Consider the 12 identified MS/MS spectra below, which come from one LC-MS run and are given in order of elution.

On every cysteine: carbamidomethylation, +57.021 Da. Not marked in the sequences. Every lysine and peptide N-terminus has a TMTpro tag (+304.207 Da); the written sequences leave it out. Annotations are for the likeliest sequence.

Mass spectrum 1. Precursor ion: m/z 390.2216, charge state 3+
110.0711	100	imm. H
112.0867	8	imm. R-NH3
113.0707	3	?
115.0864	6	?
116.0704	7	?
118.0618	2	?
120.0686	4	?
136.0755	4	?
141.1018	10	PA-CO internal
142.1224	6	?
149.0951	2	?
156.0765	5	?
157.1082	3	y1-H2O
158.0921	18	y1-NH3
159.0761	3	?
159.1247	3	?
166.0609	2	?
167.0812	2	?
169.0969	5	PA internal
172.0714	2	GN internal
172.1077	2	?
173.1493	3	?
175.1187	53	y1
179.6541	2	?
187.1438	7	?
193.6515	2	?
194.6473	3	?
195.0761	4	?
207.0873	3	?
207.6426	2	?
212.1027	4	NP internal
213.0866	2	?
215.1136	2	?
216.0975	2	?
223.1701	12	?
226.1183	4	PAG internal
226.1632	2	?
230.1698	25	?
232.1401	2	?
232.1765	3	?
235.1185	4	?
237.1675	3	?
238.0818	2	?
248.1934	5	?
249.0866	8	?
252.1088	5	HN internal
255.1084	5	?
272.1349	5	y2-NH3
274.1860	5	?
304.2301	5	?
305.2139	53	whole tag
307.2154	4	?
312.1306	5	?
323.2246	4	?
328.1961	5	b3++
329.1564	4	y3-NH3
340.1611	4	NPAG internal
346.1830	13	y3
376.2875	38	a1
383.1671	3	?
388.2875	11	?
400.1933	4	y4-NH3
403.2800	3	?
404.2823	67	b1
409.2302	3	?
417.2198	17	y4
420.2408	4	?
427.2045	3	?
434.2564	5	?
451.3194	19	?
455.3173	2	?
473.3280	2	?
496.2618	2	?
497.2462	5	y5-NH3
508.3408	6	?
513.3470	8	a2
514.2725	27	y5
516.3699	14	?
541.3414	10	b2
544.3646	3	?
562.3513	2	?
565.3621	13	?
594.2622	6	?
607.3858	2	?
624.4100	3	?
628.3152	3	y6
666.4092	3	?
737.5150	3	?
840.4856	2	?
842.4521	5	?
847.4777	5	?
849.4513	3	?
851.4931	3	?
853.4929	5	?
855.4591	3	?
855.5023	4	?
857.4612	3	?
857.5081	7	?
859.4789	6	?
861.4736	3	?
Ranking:
  VHNPAGNR	99%
Modified residues: only the fixed ones; Calculated monoisotopic mass: 1167.6433 Da; Intensity explained: 58%; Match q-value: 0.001

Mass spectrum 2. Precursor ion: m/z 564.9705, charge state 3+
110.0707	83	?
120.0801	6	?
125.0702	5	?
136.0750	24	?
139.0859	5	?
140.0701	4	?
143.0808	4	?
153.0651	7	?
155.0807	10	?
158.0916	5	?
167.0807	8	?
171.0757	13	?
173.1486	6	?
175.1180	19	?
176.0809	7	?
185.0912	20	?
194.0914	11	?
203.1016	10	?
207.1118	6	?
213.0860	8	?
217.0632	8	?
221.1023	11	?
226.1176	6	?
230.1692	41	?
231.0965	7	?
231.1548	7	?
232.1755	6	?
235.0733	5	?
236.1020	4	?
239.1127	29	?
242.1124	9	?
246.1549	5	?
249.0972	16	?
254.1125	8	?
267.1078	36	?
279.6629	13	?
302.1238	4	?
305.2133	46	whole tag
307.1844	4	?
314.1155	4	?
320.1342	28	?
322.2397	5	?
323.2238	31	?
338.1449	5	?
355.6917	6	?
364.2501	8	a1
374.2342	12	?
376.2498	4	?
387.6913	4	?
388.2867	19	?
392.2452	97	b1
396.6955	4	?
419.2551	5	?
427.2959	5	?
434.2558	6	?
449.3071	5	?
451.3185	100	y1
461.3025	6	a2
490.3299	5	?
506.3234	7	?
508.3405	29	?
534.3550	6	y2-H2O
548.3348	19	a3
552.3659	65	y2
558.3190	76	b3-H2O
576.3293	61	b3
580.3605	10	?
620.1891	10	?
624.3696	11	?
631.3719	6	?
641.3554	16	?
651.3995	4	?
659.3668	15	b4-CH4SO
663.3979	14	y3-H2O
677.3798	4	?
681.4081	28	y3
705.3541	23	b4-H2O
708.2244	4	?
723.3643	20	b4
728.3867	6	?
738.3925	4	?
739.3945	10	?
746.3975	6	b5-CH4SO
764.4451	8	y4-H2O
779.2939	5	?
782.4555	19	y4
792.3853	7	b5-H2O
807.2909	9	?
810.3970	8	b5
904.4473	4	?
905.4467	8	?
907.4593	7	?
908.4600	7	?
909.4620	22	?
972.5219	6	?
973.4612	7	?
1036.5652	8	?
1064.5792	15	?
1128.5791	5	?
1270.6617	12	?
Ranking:
  SPSM(+15.99)STTETK	99%
Modified residues: oxidation on M4; Calculated monoisotopic mass: 1691.8897 Da; Intensity explained: 42%; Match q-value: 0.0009

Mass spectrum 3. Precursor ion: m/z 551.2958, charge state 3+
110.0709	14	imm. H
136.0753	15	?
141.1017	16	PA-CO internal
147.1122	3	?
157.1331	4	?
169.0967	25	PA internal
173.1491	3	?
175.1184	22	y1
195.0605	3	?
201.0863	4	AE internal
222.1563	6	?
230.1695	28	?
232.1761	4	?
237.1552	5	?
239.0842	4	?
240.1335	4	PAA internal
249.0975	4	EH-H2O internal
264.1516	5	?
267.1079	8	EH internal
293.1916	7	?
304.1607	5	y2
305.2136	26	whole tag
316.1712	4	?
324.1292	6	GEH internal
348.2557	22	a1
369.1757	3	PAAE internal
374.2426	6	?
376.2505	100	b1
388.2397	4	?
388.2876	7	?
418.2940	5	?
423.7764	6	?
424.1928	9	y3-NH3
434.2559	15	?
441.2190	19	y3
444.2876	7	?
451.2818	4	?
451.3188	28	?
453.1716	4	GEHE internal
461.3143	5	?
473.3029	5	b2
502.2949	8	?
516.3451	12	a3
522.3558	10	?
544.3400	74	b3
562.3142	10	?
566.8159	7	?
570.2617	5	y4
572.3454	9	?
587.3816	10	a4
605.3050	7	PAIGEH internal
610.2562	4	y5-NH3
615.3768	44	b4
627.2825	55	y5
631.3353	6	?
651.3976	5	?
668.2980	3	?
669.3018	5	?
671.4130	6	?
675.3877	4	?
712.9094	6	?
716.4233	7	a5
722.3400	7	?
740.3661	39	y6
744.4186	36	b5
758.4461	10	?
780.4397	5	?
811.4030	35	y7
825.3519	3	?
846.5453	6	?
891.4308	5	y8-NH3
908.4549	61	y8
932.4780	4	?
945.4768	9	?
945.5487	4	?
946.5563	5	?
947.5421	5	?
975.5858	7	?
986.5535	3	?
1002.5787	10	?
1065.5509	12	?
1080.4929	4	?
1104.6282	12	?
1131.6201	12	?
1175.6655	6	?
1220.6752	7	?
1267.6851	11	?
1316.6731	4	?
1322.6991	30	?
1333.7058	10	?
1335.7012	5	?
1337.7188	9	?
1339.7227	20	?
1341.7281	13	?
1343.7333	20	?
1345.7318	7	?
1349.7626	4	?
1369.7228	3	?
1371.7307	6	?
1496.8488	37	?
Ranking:
  APAAEPAIGEHER	99%
Modified residues: only the fixed ones; Calculated monoisotopic mass: 1650.8650 Da; Intensity explained: 55%; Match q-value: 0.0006

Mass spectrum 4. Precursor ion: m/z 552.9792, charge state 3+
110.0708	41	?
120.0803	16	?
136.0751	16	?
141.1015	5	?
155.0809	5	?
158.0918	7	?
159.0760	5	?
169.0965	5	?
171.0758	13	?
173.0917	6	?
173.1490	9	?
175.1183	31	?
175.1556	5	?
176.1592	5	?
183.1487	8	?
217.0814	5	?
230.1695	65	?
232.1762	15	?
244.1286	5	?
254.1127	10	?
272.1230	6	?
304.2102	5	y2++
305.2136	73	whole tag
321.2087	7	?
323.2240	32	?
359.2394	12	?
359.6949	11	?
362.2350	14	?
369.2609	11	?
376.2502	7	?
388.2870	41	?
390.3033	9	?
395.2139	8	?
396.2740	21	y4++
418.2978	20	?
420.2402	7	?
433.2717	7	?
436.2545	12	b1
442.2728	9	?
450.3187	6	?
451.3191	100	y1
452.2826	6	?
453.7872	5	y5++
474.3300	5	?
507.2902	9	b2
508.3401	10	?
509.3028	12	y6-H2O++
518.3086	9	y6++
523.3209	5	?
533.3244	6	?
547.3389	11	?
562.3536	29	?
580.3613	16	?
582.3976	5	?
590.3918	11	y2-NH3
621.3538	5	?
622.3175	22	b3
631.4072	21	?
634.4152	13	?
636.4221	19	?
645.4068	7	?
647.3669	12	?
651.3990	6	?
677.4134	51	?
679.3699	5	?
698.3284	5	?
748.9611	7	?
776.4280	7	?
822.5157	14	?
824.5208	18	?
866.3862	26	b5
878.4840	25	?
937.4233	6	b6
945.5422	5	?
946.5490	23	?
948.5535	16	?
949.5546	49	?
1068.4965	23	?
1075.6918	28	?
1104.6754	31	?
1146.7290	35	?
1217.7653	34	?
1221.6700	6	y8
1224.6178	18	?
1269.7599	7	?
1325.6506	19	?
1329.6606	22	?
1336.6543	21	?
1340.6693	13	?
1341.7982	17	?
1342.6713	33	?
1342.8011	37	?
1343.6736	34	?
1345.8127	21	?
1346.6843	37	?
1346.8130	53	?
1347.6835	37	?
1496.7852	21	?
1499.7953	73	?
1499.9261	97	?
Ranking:
  MADEDALRK	90%
Modified residues: only the fixed ones; Calculated monoisotopic mass: 1655.9162 Da; Intensity explained: 17%; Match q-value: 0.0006

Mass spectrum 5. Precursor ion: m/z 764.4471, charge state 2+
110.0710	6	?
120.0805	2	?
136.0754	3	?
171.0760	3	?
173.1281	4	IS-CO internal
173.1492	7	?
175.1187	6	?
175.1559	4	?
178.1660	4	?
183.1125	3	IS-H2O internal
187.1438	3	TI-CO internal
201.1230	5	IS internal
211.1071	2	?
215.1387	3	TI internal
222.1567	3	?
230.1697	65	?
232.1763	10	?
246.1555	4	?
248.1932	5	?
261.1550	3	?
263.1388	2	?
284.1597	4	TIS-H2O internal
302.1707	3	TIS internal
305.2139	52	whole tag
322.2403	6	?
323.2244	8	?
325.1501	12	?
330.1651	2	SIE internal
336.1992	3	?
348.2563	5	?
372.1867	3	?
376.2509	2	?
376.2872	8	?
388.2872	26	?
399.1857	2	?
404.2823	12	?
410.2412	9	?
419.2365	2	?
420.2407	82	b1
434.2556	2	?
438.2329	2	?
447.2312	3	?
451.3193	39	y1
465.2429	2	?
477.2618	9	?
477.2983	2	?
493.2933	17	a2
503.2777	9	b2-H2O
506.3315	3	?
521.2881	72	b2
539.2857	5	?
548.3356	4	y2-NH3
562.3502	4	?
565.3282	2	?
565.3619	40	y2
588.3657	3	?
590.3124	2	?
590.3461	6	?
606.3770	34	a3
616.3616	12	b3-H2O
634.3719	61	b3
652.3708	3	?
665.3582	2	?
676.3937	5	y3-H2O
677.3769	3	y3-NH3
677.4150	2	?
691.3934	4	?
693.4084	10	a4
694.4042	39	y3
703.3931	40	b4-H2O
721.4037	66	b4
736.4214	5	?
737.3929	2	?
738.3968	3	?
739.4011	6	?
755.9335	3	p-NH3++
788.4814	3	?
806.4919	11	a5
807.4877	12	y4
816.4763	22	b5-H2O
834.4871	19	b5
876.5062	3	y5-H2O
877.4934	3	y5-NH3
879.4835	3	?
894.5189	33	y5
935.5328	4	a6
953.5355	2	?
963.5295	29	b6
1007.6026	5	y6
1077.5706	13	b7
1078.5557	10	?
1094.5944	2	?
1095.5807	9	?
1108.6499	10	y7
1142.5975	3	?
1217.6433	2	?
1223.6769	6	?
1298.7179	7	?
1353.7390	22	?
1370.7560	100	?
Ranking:
  DTISIENK	99%
Modified residues: only the fixed ones; Calculated monoisotopic mass: 1526.8801 Da; Intensity explained: 63%; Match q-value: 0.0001

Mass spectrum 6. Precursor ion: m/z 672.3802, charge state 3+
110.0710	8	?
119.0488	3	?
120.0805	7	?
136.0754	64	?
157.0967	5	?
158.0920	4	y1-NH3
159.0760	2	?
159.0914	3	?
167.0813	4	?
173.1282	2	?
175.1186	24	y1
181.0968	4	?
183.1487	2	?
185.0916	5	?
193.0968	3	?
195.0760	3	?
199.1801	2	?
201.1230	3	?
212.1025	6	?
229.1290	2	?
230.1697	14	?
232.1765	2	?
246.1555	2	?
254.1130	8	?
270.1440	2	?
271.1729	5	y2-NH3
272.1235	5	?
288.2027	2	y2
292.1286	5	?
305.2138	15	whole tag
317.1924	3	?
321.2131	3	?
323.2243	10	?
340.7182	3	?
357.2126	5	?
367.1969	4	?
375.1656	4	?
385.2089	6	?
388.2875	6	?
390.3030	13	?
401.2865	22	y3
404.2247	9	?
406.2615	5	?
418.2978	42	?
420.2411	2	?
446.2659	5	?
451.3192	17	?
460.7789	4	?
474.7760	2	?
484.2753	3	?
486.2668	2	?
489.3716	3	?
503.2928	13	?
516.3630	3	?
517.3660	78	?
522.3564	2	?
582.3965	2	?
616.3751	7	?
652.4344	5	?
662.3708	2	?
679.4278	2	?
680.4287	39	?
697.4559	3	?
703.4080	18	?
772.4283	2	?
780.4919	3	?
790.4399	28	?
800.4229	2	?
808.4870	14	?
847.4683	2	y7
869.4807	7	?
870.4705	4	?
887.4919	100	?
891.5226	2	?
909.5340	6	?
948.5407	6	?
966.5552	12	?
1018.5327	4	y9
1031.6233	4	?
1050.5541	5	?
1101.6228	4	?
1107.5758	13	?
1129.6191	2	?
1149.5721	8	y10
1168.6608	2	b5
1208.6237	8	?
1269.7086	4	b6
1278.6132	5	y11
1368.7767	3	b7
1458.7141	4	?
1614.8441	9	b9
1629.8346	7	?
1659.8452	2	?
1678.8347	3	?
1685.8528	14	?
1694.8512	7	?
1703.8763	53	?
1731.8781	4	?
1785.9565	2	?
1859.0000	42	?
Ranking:
  KEMGNTVMDIIR	90%
Modified residues: only the fixed ones; Calculated monoisotopic mass: 2014.1200 Da; Intensity explained: 12%; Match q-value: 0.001

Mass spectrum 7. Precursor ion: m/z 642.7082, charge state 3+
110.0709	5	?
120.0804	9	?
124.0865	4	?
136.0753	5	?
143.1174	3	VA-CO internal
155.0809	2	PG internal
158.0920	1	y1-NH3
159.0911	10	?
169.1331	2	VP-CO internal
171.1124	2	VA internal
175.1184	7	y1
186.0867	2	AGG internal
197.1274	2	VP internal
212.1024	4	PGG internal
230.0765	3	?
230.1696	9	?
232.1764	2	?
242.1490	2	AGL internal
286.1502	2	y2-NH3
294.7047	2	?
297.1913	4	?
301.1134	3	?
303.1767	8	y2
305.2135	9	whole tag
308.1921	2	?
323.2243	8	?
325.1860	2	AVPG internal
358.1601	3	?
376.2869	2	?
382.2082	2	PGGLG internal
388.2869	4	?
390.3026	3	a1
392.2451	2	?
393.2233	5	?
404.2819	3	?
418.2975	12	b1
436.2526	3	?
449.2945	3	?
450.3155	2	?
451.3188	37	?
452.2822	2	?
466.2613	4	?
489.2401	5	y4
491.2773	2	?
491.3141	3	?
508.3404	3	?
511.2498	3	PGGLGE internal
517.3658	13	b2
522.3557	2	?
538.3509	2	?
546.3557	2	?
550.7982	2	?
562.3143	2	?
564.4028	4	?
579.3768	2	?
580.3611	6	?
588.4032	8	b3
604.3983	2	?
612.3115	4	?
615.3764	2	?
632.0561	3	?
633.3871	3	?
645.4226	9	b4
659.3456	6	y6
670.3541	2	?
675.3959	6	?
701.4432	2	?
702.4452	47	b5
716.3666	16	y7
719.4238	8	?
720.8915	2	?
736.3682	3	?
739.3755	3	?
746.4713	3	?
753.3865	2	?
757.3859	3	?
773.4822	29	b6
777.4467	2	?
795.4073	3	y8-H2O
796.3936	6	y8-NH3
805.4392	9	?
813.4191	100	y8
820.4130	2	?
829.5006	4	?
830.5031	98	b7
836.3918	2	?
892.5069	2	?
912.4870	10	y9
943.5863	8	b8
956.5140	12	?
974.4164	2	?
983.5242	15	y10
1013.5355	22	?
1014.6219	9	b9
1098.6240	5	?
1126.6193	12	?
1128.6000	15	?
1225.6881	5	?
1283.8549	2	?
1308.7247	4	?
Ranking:
  LVAGGAGLAVPGGLGEQR	99%
Modified residues: only the fixed ones; Calculated monoisotopic mass: 1925.1019 Da; Intensity explained: 59%; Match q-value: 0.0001

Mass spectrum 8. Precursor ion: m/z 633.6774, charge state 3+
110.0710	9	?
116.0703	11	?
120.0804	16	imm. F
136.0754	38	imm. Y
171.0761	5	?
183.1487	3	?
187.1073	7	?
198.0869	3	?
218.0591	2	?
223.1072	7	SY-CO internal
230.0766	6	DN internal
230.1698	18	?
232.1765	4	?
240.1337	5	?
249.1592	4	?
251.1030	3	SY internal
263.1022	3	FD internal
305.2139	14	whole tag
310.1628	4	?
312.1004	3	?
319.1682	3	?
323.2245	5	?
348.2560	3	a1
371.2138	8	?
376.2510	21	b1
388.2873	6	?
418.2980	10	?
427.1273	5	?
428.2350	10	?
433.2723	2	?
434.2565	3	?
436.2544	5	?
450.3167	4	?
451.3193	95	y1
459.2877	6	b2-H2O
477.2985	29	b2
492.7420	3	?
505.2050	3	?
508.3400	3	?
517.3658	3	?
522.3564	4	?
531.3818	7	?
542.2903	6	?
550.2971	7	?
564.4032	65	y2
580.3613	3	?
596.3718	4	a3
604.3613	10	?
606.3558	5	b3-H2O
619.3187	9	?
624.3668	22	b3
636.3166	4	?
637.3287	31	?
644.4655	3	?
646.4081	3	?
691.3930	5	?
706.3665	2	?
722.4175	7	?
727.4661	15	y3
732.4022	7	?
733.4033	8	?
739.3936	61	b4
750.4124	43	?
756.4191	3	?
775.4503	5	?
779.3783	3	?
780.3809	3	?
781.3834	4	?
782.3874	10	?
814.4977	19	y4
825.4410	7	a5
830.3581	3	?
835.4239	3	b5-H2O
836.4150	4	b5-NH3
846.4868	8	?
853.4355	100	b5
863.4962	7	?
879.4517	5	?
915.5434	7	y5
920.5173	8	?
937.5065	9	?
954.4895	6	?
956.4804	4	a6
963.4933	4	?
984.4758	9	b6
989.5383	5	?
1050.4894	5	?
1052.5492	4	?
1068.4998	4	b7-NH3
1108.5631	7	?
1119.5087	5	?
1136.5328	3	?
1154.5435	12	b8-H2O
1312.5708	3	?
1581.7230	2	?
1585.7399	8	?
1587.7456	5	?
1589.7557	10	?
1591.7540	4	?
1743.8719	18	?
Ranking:
  ATFDNMTSYLK	99%
Modified residues: only the fixed ones; Calculated monoisotopic mass: 1898.0105 Da; Intensity explained: 56%; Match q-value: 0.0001

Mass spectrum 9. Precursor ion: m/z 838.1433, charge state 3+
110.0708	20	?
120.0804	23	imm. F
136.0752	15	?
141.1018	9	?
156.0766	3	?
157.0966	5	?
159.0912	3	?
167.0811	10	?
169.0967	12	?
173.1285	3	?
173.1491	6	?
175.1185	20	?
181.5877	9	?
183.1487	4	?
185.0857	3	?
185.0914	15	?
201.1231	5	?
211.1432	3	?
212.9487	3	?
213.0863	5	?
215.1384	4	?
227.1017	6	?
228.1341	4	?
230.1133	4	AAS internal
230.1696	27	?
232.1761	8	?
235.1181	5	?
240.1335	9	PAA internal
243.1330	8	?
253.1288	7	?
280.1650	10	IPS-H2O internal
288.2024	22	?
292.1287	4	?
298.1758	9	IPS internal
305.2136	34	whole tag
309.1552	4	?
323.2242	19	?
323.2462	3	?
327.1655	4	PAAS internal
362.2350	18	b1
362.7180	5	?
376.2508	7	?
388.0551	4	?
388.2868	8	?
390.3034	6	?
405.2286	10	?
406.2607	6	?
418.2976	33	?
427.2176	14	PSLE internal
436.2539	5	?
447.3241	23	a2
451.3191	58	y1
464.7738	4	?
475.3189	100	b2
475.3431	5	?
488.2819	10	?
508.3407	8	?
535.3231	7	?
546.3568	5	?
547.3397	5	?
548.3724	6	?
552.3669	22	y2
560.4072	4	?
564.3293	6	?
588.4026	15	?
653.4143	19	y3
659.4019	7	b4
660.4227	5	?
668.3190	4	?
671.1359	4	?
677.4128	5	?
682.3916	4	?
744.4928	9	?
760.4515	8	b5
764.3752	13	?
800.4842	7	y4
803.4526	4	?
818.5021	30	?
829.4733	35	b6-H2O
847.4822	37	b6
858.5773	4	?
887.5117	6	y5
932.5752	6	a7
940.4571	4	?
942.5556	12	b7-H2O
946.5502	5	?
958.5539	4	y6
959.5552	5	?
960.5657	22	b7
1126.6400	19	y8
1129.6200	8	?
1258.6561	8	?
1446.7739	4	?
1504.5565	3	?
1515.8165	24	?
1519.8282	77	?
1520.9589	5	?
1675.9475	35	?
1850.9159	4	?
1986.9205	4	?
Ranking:
  GIPSTSIPSLEPAASFTTK	99%
Modified residues: only the fixed ones; Calculated monoisotopic mass: 2511.4082 Da; Intensity explained: 42%; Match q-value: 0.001

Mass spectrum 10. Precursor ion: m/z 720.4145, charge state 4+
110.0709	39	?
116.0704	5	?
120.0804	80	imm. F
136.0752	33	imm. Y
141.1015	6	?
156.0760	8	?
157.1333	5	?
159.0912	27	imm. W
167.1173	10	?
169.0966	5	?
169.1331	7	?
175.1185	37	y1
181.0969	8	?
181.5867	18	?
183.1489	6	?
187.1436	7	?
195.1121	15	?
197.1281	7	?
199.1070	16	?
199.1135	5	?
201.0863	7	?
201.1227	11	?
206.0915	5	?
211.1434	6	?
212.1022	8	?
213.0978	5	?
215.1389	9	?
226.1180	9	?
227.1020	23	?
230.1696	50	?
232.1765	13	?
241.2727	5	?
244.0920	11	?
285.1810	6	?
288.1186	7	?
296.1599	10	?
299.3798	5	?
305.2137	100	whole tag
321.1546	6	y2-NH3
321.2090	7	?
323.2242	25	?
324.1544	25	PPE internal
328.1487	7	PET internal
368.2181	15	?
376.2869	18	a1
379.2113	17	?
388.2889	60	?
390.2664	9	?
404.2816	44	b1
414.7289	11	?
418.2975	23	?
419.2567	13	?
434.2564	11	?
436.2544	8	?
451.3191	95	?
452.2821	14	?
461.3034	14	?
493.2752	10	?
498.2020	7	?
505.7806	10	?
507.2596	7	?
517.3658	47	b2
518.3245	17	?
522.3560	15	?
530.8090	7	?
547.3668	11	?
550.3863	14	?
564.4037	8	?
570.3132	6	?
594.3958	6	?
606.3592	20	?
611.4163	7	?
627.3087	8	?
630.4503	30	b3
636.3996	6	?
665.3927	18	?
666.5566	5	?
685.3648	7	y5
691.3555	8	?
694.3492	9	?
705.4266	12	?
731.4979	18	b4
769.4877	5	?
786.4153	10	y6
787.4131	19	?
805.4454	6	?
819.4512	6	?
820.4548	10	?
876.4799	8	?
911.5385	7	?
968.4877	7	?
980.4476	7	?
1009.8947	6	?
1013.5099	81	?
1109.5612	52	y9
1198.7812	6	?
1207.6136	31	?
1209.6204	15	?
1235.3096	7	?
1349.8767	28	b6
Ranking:
  VLLTWKPPEPPPETSFIYR	99%
Modified residues: only the fixed ones; Calculated monoisotopic mass: 2877.6290 Da; Intensity explained: 34%; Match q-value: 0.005

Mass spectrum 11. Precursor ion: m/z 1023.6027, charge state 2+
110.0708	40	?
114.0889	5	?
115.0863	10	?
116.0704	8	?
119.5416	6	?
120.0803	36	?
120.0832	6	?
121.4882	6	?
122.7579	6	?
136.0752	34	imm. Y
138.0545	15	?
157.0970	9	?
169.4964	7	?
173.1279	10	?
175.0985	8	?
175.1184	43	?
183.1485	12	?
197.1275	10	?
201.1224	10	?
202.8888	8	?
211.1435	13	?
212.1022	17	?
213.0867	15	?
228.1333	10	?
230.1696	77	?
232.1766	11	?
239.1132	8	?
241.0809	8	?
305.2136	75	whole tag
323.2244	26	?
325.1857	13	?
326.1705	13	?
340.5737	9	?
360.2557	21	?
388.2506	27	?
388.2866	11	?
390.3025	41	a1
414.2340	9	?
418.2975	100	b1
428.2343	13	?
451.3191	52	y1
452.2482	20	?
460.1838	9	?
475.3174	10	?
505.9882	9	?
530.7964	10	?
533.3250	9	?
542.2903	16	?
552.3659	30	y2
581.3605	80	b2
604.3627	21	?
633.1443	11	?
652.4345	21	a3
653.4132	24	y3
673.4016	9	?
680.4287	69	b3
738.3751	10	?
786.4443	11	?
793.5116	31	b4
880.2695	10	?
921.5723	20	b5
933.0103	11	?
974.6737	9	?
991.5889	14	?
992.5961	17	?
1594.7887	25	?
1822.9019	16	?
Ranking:
  LYVIQTLEETTK	99%
Modified residues: only the fixed ones; Calculated monoisotopic mass: 2045.1906 Da; Intensity explained: 42%; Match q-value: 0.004

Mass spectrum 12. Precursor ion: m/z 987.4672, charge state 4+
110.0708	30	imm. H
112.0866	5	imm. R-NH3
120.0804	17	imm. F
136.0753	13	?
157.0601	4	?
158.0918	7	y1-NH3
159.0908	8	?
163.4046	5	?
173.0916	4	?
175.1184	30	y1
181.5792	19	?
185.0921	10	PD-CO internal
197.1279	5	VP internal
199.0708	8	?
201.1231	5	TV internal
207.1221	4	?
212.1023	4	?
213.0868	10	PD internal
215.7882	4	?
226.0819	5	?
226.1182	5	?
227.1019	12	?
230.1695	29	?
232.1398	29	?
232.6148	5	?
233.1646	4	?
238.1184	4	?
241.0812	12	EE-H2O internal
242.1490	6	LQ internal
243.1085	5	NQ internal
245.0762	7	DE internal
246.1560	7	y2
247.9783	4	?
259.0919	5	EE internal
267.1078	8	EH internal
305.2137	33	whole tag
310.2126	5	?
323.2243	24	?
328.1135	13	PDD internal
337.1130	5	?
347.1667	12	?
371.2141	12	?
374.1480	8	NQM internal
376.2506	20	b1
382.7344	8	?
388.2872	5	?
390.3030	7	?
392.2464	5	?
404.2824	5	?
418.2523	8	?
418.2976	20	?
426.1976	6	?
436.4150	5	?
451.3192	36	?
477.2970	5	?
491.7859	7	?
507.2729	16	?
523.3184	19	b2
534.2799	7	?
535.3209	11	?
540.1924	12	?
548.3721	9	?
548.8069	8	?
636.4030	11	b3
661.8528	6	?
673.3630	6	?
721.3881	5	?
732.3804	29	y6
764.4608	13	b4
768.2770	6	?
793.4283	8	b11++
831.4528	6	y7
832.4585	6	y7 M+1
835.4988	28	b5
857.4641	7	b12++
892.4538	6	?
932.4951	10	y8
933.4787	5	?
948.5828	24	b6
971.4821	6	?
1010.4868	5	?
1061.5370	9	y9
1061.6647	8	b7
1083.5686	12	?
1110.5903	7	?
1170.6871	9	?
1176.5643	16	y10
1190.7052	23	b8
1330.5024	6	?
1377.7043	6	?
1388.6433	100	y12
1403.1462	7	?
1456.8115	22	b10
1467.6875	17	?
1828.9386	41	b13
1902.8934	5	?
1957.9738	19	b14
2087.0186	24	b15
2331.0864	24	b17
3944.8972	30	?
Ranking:
  AFLQAILEHEEQDEEEDEVPDDETVNQMIAR	99%
Modified residues: only the fixed ones; Calculated monoisotopic mass: 3945.8387 Da; Intensity explained: 56%; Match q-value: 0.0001

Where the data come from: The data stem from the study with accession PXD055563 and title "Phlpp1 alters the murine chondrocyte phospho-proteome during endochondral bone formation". The sample was taken from Mus musculus. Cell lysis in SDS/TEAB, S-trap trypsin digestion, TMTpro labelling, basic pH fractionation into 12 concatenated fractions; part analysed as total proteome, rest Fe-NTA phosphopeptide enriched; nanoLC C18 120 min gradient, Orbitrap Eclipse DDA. The sample: material: chondrocytes; extract: total protein (unenriched); fraction: 12. The enzyme used for digestion was trypsin.